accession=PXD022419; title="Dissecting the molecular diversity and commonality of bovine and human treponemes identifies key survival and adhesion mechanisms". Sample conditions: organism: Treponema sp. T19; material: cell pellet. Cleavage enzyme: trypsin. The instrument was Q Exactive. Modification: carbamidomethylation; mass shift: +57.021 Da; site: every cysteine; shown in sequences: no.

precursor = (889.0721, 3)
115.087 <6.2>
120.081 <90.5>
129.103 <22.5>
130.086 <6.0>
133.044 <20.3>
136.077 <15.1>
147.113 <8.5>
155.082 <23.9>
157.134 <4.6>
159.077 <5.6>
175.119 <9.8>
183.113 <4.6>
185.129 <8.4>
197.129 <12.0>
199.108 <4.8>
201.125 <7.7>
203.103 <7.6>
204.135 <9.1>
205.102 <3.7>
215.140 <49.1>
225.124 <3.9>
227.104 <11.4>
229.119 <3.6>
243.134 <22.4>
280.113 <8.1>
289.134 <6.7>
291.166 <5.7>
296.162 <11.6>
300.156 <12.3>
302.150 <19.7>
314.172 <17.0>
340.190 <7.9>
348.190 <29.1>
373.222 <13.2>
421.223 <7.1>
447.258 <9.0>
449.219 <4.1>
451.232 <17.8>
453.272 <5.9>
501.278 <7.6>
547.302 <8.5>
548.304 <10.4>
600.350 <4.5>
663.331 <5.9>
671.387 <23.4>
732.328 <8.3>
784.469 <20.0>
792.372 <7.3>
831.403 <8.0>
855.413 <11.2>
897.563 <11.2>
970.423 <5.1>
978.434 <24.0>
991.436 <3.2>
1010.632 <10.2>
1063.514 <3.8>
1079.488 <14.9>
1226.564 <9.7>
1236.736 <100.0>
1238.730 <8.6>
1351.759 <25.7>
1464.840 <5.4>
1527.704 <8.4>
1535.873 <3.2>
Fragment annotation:
147.11	y1
204.14	y2
291.17	y3
348.19	y4
447.26	y5
548.30	y6
663.33	y7
792.37	y8
978.43	y10
1079.49	y11
1226.56	y12
1527.70	y15
289.13	b2
732.33	b7
831.40	b8
991.44	b9
129.10	y1-H2O
130.09	y1-NH3
133.04	a1
300.16	int(IEG)
302.15	int(FPG)
449.22	int(FPGF)
120.08	imm. F
Candidates, best first:
1. CKIEGSGVCFPGFFTGEEDTVGSGK - very high
Formula: C115H173N29O40S2
Mass error: +4.1 ppm
Bond coverage: 16 of 24
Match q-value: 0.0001
From protein: Glycine reductase complex component B alpha and beta (HMPREF9195_00487, A0AA87TFS1)
Protein positions: 70-94
Order not shown by the fragments: C1-K2, I3-G7, P11-F13, G16-E17
Looks chimeric with: EIALDPELLIAVQPTR, charge 2, m/z 889.51; its peaks: y1 175.12, b2 243.13, b3 314.17, y3 373.22, y4 501.28, y5 600.35, y6 671.39, y7 784.47, y9 1010.63, y11 1236.74, y12 1351.76, y13 1464.84, y14 1535.87